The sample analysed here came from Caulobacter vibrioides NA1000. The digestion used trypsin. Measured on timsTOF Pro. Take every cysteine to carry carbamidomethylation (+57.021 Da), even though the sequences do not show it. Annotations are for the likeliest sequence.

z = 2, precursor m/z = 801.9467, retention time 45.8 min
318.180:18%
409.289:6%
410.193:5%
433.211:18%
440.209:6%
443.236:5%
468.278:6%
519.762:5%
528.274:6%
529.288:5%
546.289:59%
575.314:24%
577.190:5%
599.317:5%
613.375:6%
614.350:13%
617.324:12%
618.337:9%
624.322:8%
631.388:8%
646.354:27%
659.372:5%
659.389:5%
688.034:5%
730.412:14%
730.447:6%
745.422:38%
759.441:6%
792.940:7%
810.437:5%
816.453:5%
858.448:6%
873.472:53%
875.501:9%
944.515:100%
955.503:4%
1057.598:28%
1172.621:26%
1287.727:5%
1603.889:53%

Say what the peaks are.
b3+ at 318.18, b5-H2O+ at 528.27, b5+ at 546.29, y5+ at 575.31, y6+ at 646.35, b6+ at 659.37, b7+ at 730.41, y7+ at 745.42, parent-H2O++ at 792.94, y8+ at 816.45, y9+ at 873.47, y10+ at 944.52, y11+ at 1057.60, y12+ at 1172.62

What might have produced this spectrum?
IGFLDIAGAVAGTLER
ID confidence: 0.99

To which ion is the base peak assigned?
You are looking at y10+ at m/z 944.515, which corresponds to the last 10 residues (AGAVAGTLER), charge 1+.

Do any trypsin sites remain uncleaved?
No site was missed.